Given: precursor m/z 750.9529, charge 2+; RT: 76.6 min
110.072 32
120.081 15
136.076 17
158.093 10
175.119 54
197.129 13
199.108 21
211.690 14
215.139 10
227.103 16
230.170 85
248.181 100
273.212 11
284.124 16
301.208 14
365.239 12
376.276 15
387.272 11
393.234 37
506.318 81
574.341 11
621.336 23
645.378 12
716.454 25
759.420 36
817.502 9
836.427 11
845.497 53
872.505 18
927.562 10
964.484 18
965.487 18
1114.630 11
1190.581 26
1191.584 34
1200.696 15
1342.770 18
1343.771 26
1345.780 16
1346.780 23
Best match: (+229.16)-ASSVANIIEVLR
Confidence: 99%
Modifications: a TMT 6/10/11-plex tag on the N-terminus
Calculated mass: 1499.8874 Da
Precursor mass error: +2.5 ppm
Intensity explained: 30%
Order not fixed by the main ion series: S2-V4, I8-E9, V10-L11
Assigned peaks: y1-NH3 at 158.093, y1 at 175.119, whole tag at 230.170, a1 at 273.212, b1 at 301.208, y3 at 387.272, b4 at 574.341, b5 at 645.378, b6 at 759.420, b7 at 872.505, y8 at 927.562, b9 at 1114.630, y11 at 1200.696

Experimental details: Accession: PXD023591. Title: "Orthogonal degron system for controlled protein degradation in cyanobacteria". Derived from Synechococcus elongatus PCC 7942 = FACHB-805. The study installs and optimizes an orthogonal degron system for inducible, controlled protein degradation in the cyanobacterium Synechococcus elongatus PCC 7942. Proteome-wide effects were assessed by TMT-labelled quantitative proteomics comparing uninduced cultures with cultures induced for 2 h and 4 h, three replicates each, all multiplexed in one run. Digestion enzyme: trypsin.